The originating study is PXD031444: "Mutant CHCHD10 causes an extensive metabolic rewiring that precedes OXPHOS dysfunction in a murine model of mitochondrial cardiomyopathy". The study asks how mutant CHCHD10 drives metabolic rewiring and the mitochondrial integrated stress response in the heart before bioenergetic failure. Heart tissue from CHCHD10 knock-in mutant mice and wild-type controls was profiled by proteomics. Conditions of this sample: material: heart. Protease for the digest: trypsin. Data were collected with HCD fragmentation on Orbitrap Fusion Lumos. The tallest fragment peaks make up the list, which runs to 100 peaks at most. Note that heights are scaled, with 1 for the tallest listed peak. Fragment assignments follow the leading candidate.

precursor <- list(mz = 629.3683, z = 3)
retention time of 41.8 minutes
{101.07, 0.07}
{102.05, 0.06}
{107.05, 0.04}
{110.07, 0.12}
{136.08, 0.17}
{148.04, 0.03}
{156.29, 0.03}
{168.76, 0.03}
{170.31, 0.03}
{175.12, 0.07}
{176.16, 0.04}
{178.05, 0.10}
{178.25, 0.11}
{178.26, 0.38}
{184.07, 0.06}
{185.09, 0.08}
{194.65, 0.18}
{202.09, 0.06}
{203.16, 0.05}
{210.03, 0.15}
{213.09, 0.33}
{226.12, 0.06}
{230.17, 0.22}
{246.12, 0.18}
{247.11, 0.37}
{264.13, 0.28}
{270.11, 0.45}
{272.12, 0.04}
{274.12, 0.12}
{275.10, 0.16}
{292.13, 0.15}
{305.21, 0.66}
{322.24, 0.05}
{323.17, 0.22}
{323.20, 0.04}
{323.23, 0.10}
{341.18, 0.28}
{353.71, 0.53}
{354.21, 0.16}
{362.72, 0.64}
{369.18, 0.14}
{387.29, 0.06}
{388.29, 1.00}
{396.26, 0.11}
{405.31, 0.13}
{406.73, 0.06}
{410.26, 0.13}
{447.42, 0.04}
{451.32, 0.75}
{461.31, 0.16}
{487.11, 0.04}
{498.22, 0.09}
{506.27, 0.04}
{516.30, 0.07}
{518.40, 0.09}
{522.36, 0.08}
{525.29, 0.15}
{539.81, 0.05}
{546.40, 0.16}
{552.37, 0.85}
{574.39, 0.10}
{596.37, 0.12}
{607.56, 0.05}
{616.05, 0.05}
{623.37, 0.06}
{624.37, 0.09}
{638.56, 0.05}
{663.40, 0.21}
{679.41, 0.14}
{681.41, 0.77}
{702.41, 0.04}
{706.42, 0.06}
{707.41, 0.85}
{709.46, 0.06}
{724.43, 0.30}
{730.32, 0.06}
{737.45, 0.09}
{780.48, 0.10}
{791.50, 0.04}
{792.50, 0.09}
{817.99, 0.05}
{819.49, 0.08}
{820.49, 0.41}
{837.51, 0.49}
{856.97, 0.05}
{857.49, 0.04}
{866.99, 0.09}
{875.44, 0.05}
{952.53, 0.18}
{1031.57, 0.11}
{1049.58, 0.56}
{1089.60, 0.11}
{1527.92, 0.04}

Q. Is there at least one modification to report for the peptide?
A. Yes. To report: a TMTpro tag on K3 and a TMTpro tag on K11.

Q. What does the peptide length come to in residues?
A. 11 residues long.

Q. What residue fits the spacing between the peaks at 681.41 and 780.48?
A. Gap: 99.07 | Match: valine (V) | Residue mass: 99.07

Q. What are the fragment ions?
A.
* 101.07 = a1
* 102.05 = imm E
* 136.08 = imm Y
* 185.09 = int(PD-CO)
* 213.09 = int(PD)
* 264.13 = a2
* 270.11 = int(PDG)
* 272.12 = int(DGV)
* 274.12 = b2-H2O
* 275.10 = b2-NH3
* 292.13 = b2
* 305.21 = whole tag
* 353.71 = b3-H2O^2+
* 354.21 = b3-NH3^2+
* 362.72 = b3^2+
* 369.18 = int(PDGV)
* 410.26 = b4-H2O^2+
* 451.32 = y1
* 498.22 = int(PDGVE)
* 516.30 = b6-H2O^2+
* 518.40 = int(K[+304.2071]L-CO)
* 546.40 = int(K[+304.2071]L)
* 552.37 = y2
* 596.37 = int(YK[+304.2071])
* 623.37 = parent-H2O^3+
* 663.40 = y3-H2O
* 681.41 = y3
* 706.42 = b3-H2O
* 707.41 = b3-NH3
* 709.46 = int(YK[+304.2071]L)
* 724.43 = b3
* 780.48 = y4
* 820.49 = b4-NH3
* 952.53 = y6
* 1089.60 = b7-NH3

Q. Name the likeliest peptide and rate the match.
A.
* QYK[+304.2071]LPDGVETK[+304.2071] [99%]

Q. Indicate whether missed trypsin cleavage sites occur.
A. No cut occurred after K3, so the count is 1.

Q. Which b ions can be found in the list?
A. b2 and b3.

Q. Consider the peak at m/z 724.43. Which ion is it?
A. The ion at m/z 724.43 is b3, corresponding to the first 3 residues (QYK), charge 1+.